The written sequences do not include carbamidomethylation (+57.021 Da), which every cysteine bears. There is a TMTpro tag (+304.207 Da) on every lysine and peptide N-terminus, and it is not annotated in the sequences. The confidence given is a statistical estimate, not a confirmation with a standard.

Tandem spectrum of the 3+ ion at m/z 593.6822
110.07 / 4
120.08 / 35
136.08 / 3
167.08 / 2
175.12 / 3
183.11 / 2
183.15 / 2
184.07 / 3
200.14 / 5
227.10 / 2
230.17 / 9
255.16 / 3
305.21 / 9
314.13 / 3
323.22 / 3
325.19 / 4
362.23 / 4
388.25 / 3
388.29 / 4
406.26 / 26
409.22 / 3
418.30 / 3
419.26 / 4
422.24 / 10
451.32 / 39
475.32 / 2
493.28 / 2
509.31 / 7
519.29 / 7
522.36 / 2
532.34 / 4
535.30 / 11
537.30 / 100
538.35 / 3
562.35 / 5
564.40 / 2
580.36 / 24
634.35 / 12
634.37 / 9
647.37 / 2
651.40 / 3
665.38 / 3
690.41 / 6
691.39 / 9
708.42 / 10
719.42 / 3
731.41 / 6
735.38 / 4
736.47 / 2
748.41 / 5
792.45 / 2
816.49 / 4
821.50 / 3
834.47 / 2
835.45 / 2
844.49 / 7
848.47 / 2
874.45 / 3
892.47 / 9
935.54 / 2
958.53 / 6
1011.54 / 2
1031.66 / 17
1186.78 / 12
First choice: TMPPINLQEK, probability 0.99
Formula: C67[13C]14H137N15[15N]4O22S
Theoretical neutral mass: 1778.0257 Da
Precursor error: -0.5 ppm
Share of listed intensity explained: 58%
Bond coverage: 9 of 9
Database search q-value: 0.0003
Protein's organism: Mus musculus
Neutral mass: 1778.025 Da
Order taken from the database: none
Matched peaks: b2 537.30, y1 451.32, b1 406.26, y2 580.36, b3 634.35, PPIN internal 422.24, y3 708.42, y3-NH3 691.39, cleaved tag 305.21, b5 844.49, a2 509.31, b2-H2O 519.29, b6 958.53, b4 731.41, y3-H2O 690.41, y2-H2O 562.35, a5 816.49, PIN internal 325.19, y4 821.50, y5 935.54

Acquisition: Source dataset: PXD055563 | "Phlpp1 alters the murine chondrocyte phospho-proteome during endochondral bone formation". The biological material was derived from Mus musculus. Sample conditions: material: chondrocytes; extract: total protein (unenriched); fraction: 11. Digestion: trypsin. The instrument in this experiment was Orbitrap Fusion Lumos.